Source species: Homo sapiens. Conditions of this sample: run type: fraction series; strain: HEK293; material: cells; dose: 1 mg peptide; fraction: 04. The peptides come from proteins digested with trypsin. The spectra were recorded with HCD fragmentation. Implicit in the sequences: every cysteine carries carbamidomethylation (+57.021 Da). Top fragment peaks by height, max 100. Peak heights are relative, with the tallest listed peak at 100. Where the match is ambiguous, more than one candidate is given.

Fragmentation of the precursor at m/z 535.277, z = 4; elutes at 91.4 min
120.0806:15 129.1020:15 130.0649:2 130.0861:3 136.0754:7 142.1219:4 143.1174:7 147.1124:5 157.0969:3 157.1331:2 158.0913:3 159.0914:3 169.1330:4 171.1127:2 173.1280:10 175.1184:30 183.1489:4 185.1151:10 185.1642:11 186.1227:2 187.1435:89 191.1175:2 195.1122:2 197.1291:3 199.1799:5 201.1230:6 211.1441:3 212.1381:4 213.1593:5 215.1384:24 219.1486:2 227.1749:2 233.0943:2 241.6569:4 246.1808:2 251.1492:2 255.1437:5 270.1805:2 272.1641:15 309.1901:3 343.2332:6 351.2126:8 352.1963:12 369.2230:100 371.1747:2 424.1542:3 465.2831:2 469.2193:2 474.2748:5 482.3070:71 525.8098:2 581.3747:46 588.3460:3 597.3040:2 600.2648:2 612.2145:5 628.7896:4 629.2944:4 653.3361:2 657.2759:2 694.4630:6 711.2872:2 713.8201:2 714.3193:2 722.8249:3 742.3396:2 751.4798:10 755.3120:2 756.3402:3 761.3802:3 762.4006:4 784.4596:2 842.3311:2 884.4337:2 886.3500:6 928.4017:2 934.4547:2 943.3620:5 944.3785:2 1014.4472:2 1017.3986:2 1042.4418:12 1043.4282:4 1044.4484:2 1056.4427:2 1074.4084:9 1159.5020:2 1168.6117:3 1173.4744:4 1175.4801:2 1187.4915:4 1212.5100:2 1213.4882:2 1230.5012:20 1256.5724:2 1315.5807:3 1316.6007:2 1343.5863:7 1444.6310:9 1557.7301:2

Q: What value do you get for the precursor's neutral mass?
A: With 1.00728 as the proton mass, (m/z − 1.00728) × 4 = 2137.079 Da.

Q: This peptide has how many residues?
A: It contains 20 residues.

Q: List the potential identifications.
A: TIGVMTMVHGDNMGLVLPPR [near certain, 99%]

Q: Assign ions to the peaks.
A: int GV-CO (129.1020) | int IG-CO (143.1174) | int GV (157.0969) | y1-NH3+ (158.0913) | int IG (171.1127) | y1+ (175.1184) | int LP-CO (183.1489) | y3++ (185.1151) | int LV-CO (185.1642) | a2+ (187.1435) | int PP (195.1122) | b2-H2O+ (197.1291) | int LP (211.1441) | int LV (213.1593) | b2+ (215.1384) | int MT (233.0943) | y4++ (241.6569) | y2-NH3+ (255.1437) | int IGV (270.1805) | y3-H2O+ (351.2126) | y3-NH3+ (352.1963) | y3+ (369.2230) | int HGDN (424.1542) | y4-NH3+ (465.2831) | int TMVH (469.2193) | y4+ (482.3070) | y5+ (581.3747) | b12++ (628.7896) | b12++ isotope (629.2944) | y12++ (653.3361) | y6+ (694.4630) | b14-H2O++ (713.8201) | b14-H2O++ isotope (714.3193) | b14++ (722.8249) | y7+ (751.4798) | y16++ (884.4337) | y11+ (1168.6117) | b12+ (1256.5724) | b14+ (1444.6310) | b15+ (1557.7301)

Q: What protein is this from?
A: Bifunctional glutamate/proline--tRNA ligase (EPRS1, P07814), residues 1279 to 1298.

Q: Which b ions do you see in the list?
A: b2, b12, b14 and b15.

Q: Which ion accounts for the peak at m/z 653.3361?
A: m/z: 653.3361 | Ion: y12++ | Description: the last 12 residues (HGDNMGLVLPPR), charge 2+